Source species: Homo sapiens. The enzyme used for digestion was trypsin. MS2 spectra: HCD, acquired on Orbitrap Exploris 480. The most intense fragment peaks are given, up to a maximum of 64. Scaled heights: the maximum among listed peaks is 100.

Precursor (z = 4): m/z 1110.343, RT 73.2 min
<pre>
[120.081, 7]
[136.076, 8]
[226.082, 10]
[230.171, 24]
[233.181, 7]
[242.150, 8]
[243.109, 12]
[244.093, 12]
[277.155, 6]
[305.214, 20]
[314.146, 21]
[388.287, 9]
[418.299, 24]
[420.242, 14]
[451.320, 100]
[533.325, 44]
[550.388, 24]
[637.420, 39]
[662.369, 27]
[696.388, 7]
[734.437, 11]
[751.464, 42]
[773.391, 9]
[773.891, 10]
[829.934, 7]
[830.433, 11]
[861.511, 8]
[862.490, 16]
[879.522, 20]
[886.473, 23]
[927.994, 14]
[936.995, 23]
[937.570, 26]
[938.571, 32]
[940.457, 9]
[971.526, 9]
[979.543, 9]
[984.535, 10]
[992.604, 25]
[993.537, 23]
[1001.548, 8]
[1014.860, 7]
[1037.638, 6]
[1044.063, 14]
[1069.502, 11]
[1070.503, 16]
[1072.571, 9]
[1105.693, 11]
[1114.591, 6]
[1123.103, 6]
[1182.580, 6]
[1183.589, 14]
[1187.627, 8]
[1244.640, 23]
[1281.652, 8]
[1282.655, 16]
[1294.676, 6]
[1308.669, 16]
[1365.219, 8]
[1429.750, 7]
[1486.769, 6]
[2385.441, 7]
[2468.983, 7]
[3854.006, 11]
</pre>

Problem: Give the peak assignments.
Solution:
  451.320 y1
  550.388 y2
  637.420 y3
  751.464 y4
  879.522 y5
  992.604 y6
  1105.693 y7
  418.299 b1
  533.325 b2
  662.369 b3
  1001.548 b6
  773.391 b11 2+
  829.934 b12 2+
  886.473 b13 2+
  936.995 b14 2+
  993.537 b15 2+
  1044.063 b16 2+
  1072.571 b17 2+
  1123.103 b18 2+
  1244.640 b20 2+
  1308.669 b21 2+
  1365.219 b22 2+
  861.511 y5-H2O
  862.490 y5-NH3
  927.994 b14-H2O 2+
  984.535 b15-H2O 2+
  1114.591 b18-NH3 2+
  242.150 int. QI
  243.109 int. QN
  244.093 int. QD
  277.155 int. YL
  314.146 int. QNA
  136.076 imm Y
  305.214 whole tag
  773.891 b11 2+ isotope
  830.433 b12 2+ isotope

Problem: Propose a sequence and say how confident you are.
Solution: (tmtpro)-IDEPLEGSEDRIITITGTQDQIQNAQYLLQNSVK(tmtpro)
Assignment confidence: confident

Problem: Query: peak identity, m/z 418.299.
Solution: For m/z 418.299, the assignment is b1: the first residue (I), charge 1+.